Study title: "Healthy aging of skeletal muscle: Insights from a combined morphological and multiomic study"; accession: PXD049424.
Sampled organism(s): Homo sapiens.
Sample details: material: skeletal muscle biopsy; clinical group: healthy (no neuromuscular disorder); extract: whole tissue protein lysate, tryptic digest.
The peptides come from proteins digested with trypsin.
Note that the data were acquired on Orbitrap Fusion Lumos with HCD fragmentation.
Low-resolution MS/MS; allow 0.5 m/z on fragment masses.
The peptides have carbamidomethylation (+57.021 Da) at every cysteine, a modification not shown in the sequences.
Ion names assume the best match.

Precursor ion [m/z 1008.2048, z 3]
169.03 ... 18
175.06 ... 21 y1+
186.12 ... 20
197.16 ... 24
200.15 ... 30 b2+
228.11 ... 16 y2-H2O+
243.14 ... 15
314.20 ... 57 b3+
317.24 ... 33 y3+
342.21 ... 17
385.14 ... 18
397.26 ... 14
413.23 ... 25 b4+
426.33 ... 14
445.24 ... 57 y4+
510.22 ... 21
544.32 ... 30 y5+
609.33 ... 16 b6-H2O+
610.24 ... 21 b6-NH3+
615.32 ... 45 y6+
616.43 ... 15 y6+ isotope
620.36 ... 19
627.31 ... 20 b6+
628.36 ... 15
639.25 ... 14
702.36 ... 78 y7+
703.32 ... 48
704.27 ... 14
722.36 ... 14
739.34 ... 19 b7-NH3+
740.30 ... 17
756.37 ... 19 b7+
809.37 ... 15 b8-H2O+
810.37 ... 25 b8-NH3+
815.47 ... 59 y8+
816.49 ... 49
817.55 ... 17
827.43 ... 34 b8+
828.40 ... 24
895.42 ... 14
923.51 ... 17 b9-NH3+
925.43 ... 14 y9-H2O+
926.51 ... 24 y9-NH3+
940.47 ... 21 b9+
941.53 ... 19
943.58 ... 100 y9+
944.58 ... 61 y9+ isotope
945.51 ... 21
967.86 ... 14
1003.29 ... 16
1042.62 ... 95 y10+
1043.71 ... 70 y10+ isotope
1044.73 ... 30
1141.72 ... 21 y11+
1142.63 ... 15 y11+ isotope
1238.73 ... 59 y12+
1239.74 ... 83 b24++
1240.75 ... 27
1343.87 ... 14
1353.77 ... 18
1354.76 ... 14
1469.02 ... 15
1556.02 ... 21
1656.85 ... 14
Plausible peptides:
1. AQNVTLEAILQNATSDNPVVQLSAVQAAR at M+1: uncertain, 55%
2. AQNVTLEAILQNATSDN[Deamidated]PVVQLSAVQAAR: outside chance, 15%
3. AQNVTLEAILQNATSDNPVVQ[Deamidated]LSAVQAAR: outside chance, 5%